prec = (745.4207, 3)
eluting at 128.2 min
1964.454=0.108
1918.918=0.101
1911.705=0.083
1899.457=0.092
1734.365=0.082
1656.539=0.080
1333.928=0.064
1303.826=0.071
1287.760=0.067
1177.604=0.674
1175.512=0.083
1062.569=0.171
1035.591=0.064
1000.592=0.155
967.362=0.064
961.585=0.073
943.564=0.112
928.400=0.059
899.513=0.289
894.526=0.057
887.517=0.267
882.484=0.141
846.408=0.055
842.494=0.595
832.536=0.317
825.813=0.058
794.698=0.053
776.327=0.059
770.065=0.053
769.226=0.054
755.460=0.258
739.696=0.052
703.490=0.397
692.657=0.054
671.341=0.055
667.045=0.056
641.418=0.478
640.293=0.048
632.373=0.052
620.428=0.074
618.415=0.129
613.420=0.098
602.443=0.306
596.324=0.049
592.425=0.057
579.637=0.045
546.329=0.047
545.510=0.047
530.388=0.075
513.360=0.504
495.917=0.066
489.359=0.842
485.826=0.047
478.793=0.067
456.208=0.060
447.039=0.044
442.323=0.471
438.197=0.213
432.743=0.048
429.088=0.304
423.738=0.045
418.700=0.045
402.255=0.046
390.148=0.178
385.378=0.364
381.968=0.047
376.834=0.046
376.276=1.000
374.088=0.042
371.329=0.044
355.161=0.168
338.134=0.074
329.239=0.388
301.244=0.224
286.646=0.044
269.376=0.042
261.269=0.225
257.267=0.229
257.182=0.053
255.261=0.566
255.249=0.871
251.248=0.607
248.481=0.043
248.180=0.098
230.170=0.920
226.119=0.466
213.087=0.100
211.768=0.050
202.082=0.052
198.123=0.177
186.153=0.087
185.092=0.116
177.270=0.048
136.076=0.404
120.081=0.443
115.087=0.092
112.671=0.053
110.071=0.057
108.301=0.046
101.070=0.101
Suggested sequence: [TMT6plex]-VLAQNSGYDPQETLLK[TMT6plex]
Confidence: firm, 99%
Also possible: n/a
Modified residues: a TMT 6/10/11-plex tag on the N-terminus and a TMT 6/10/11-plex tag on K16 | Elemental formula: C94[13C]8H166N22[15N]2O31 | Precursor error: +1.9 ppm | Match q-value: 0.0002 | From protein: Chaperonin containing TCP1, subunit 6A (zeta 1) (A0A3Q2CHU3) | Location: 367-382 | Taxon: Cyprinodon variegatus | Precursor neutral mass: 2233.240 Da | Residues the ladder does not order: P10-Q11
Ion assignments: y(1) 376.276 | y(2) 489.359 | y(3) 602.443 | y(4) 703.490 | y(5) 832.536 | b(1) 329.239 | b(2) 442.323 | b(3) 513.360 | b(4) 641.418 | b(5) 755.460 | b(6) 842.494 | b(7) 899.513 | b(8) 1062.569 | b(9) 1177.604 | y(6)-NH3 943.564 | b(7)-NH3 882.484 | a(1) 301.244 | a(4) 613.420 | DP-CO internal 185.092 | PQ-CO internal 198.123 | NS internal 202.082 | DP internal 213.087 | PQ internal 226.119 | PQE internal 355.161 | PQET internal 456.208 | immonium Q 101.070 | immonium Y 136.076 | intact tag 230.170

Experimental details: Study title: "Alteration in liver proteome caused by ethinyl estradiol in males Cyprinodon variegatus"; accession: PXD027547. Organism: Cyprinodon variegatus. The sample: run type: fraction series; material: liver; sex: male; TMT mix: 5 ethinyl estradiol 100 ng/L pools and 5 solvent control (DMSO) pools; time: 7 days exposure. Protein digestion was performed with trypsin. The mass spectrometer was LTQ Orbitrap Elite.